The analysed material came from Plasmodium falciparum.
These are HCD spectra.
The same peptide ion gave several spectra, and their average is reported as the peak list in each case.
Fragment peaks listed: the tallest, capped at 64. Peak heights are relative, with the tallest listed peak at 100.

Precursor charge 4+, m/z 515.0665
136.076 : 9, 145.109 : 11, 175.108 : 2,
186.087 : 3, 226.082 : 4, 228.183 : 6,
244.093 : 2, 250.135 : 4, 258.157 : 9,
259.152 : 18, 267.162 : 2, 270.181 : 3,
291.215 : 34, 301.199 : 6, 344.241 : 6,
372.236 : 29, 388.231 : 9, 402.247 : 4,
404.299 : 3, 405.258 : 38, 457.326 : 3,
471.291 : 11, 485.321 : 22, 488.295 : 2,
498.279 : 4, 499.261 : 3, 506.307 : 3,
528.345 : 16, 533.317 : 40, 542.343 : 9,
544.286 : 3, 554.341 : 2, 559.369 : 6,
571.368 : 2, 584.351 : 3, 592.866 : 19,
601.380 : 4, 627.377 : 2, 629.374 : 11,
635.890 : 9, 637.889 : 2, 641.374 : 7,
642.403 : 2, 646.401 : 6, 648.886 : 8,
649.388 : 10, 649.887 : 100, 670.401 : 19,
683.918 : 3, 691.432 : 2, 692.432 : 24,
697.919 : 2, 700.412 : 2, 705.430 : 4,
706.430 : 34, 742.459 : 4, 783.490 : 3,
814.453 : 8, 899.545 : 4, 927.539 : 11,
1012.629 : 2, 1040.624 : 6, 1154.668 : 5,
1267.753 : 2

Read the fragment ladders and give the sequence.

The precursor's neutral mass is 2056.237 Da, given m/z 515.0665 and charge 4+.

y ladder, read from the C-terminal end, beginning with water plus a proton (19.018):
y1 291.215: +272.197 = K(+144.10)
y2 405.258: +114.043 = N
y3 533.317: +128.059 = Q
y4 646.401: +113.084 = L/I
Going from the last y ion to the whole peptide (MH+): 1410.84 = a gap of unknown composition

b fragments, read from the N-terminus, starting with one proton (1.007):
b1 259.152: +258.145 = N with the terminal +144.10
b2 372.236: +113.084 = L/I
b3 485.321: +113.085 = L/I
b4 542.343: +57.022 = G
b5 670.401: +128.058 = Q
b6 783.490: +113.089 = L/I

Between the cleavages of b 783.490 and y 646.401, by the precursor mass: 628.36 = a gap of unknown composition

Result: [iTRAQ4plex]-NLLGQL<628.36>LQNK[iTRAQ4plex], incomplete where a mass is shown. Leu and Ile weigh the same, so both are written L.

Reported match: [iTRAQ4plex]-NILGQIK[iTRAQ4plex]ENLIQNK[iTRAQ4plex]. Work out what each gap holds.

Gap 628.36 -> K[iTRAQ4plex]ENL (628.367)
Calculated mass 2056.237 Da; observed 2056.237 Da.

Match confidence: 99%
Assignments: 649.887: b9^2, 533.317: y3, 405.258: y2, 706.430: b10^2, 291.215: y1, 372.236: b2, 485.321: b3, 670.401: b5, 592.866: b8^2, 259.152: b1, 528.345: b7^2, 629.374: y4-17, 145.109: cleaved tag, 542.343: b4, 388.231: y2-17, 641.374: b9-17^2, 344.241: a2, 646.401: y4, 226.082: int. EN-18, 742.459: y5-17, 402.247: int. K[iTRAQ4plex]E, 457.326: a3, 186.087: int. GQ, 584.351: b8-17^2, 783.490: b6, 571.368: int. GQIK[iTRAQ4plex], 637.889: y8^2, 697.919: b10-17^2, 244.093: int. EN, 642.403: a5, 267.162: y3^2